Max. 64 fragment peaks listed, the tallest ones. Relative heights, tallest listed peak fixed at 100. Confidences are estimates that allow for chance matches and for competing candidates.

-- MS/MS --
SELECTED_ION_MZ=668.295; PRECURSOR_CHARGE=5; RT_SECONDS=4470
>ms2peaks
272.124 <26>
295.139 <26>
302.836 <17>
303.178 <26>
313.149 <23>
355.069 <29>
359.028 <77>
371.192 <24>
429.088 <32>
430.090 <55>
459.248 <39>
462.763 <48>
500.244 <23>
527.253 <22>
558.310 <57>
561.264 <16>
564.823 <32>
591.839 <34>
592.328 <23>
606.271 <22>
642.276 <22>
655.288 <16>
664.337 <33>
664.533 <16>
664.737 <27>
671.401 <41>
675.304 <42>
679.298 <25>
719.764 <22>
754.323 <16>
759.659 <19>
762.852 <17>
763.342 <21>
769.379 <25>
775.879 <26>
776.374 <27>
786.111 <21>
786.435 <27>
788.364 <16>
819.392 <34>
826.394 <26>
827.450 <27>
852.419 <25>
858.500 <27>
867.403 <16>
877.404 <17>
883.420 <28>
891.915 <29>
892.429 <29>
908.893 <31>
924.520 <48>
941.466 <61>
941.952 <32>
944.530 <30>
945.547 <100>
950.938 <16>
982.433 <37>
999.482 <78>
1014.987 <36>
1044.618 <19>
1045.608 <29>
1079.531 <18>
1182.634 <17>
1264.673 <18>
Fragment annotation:
303.18,y2
500.24,y8 2+
561.26,y4
675.30,y5
679.30,b12-NH3 2+
908.89,y14 2+
982.43,y15 2+
999.48,y8
Rank 1: ADNNFNKEQQNAFYEILNM(ox)PNLNEEQR + a calcium ion in place of two protons (+37.947 Da) (site open) (0.40) / something unlisted (0.60)

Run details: This sample is of Mus musculus origin. Recorded for this sample: strain: NRAS-mutated mouse melanoma cells; material: cultured melanoma cells; medium: HAM F-12 with 10% fetal bovine serum; extract: anti-ARAF immunoprecipitation, on-bead tryptic digest. Digest: trypsin. Run on Q Exactive HF-X, fragmented with HCD.